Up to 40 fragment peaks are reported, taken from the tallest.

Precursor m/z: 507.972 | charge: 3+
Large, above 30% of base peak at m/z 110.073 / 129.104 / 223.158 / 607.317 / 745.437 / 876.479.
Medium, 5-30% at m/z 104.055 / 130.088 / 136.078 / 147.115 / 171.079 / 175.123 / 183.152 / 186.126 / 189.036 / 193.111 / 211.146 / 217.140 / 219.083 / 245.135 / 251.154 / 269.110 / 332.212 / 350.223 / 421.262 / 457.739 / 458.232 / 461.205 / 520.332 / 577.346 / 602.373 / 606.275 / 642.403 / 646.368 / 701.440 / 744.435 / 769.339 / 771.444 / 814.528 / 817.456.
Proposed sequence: HIVAVGKPIPAYEK
Match probability: 99%
Modified residues: none
Formula: C72H116N18O18
Share of listed intensity explained: 54%
Bond coverage: 7 of 13
Organism: Carnobacterium divergens
Fragment assignments: 110.073 imm(H) | 129.104 y1-18 | 130.088 y1-17 | 136.078 imm(Y) | 147.115 y1 | 183.152 int PI-28 | 186.126 int GK | 211.146 int PI | 223.158 a2 | 251.154 b2 | 332.212 b3-18 | 350.223 b3 | 421.262 b4 | 520.332 b5 | 607.317 y5 | 817.456 y7

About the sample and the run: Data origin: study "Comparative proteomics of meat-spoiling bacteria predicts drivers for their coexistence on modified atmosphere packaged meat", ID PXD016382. Recorded for this sample: material: bacterial cells; medium: meat simulation medium; time: exponential growth phase. The digesting enzyme was trypsin. Spectra were acquired by HCD fragmentation; the instrument was Q Exactive HF-X.